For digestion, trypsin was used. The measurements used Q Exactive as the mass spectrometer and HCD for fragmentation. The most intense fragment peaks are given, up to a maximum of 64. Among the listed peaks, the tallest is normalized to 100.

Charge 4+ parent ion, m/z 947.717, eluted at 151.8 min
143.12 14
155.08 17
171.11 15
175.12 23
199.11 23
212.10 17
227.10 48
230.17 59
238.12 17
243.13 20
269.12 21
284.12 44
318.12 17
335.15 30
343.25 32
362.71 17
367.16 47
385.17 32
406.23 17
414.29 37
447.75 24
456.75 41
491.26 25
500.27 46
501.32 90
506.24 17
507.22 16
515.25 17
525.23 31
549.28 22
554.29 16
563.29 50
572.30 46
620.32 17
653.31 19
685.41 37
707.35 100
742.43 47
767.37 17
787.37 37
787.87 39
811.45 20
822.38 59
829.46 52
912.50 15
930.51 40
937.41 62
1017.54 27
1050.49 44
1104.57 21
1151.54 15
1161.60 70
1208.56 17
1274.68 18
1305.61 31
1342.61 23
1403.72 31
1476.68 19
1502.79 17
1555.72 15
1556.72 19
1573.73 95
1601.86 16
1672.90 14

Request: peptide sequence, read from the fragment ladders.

Precursor (4+) at m/z 947.717: neutral mass 3786.839 Da.

In the y series, reading runs from the C-terminus and begins at water plus a proton (19.018):
y1 175.12: +156.10 = R
y2 335.15: +160.03 = C(+57.02)
y4 549.28: +214.13 = a gap that may be L/I + T (this step gives no order)
y5 620.32: +71.04 = A
y6 707.35: +87.03 = S
y7 822.38: +115.03 = D
y8 937.41: +115.03 = D
y9 1050.49: +113.08 = L/I
y10 1151.54: +101.05 = T
y11 1208.56: +57.02 = G
y12 1305.61: +97.05 = P
y? 1476.68: +171.07 = a gap that may be G + N (this step gives no order)
y? 1573.73: +97.05 = P
From the end of the y ladder to the whole peptide (MH+): 2214.12 = residues not identified by this step

The b-ion series, read from the N-terminus, with a start of 1.007 (one proton):
b1 343.25: +342.24 = L/I with the terminal +229.16
b2 414.29: +71.04 = A
b3 501.32: +87.03 = S
b5 685.41: +184.09 = a gap that may be P + S (this step gives no order)
b6 742.43: +57.02 = G
b7 829.46: +87.03 = S
b8 930.51: +101.05 = T
b9 1017.54: +87.03 = S
b10 1104.57: +87.03 = S
b11 1161.60: +57.03 = G
b12 1274.68: +113.08 = L/I
b13 1403.72: +129.04 = E
b14 1502.79: +99.07 = V
b15 1601.86: +99.07 = V
b16 1672.90: +71.04 = A

Between the cleavages of b 1672.90 and y 1573.73, by the precursor mass: 542.22 = residues not identified by this step

Together the steps give (+229.16)-LAS<184.09>GSTSSGLEVVA<542.22>P<171.07>PGTLDDSA<214.13>C(+57.02)R, with each open stretch written as its mass. Mass does not tell L from I, so L stands for either.

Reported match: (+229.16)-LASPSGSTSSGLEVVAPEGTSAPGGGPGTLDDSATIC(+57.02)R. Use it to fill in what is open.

The gap of 184.09 is PS, calculated 184.085.
The gap of 542.22 is PEGTSA, calculated 542.234.
The gap of 171.07 is GGG, calculated 171.064.
The gap of 214.13 is TI, calculated 214.132.
The whole peptide comes to 3786.842 Da, against 3786.839 measured.

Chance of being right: 0.99
Identified fragments:
- y6, 707.35
- y16, 1573.73
- b3, 501.32
- b11, 1161.60
- y8, 937.41
- y7, 822.38
- tag ion, 230.17
- b7, 829.46
- internal-PE, 227.10
- b6, 742.43
- internal-PEG, 284.12
- y9, 1050.49
- b8, 930.51
- y16++ iso1, 787.87
- b2, 414.29
- b5, 685.41
- y16++, 787.37
- b1, 343.25
- internal-PEGT, 385.17
- y12, 1305.61
- b13, 1403.72
- y2, 335.15
- b9, 1017.54
- y1, 175.12
- internal-PE-CO, 199.11
- y4, 549.28
- internal-PGGG, 269.12
- b10, 1104.57
- b7-H2O, 811.45
- internal-LE, 243.13
- y16-NH3, 1556.72
- y12++, 653.31
- y15, 1476.68
- b12, 1274.68
- internal-PGG, 212.10
- internal-PG, 155.08
- y2-NH3, 318.12
- y11, 1208.56
- y5, 620.32
- b14, 1502.79
- b15, 1601.86
- y10, 1151.54
- y16-H2O, 1555.72
- b8-H2O, 912.50
- internal-GL, 171.11
- internal-GL-CO, 143.12
- b16, 1672.90